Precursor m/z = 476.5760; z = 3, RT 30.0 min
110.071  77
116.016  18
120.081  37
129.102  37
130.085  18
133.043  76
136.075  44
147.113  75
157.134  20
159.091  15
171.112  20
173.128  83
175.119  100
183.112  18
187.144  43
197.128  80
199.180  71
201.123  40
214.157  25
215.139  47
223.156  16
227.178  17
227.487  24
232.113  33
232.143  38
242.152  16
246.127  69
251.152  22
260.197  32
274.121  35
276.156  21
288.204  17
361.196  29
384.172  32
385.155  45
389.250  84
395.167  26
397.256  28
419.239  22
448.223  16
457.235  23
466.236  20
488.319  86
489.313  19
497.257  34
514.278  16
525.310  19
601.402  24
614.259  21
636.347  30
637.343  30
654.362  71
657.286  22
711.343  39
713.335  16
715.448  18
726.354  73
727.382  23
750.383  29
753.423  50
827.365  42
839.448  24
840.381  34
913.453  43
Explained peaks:
110.071 imm(H)
133.043 imm(C(cam))
147.113 y(1)
654.362 y(5)
753.423 y(6)
385.155 b(3)-NH3
913.453 y(7)
129.102 y(1)-H2O
497.257 b(4)-H2O
384.172 b(3)-H2O
260.197 y(2)
637.343 y(5)-NH3
636.347 y(5)-H2O
397.256 y(3)
395.167 internal-EQH
214.157 a(2)
457.235 y(7) 2+
657.286 b(5)-H2O
525.310 y(4)
130.085 y(1)-NH3
448.223 y(7)-H2O 2+
242.152 b(2)
Candidate: QLC(cam)LC(cam)VEQHLK
Conf.: very strong
Lower-ranked matches: none close
Mods: carbamidomethylation on C3 and carbamidomethylation on C5
Calculated monoisotopic mass: 1426.7061 Da
Precursor error: +0.1 ppm
Explained intensity: 35%
Residues whose order the peaks leave open: Q1-L2, C3-L4
Probably co-isolated: TPYHDVNIVTIR, charge 3, m/z 476.59; its peaks: y(1) 175.119, y(2) 288.204, y(3) 389.250, y(4) 488.319, y(5) 601.402, b(5) 614.259, y(6) 715.448, b(7) 827.365

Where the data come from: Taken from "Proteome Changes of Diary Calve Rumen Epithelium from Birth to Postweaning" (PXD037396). This sample is of Bos taurus origin. Experimental condition: strain: Holstein; material: rumen epithelium. Digestion of the proteins employed trypsin. How were the spectra acquired? On Q Exactive HF, using HCD.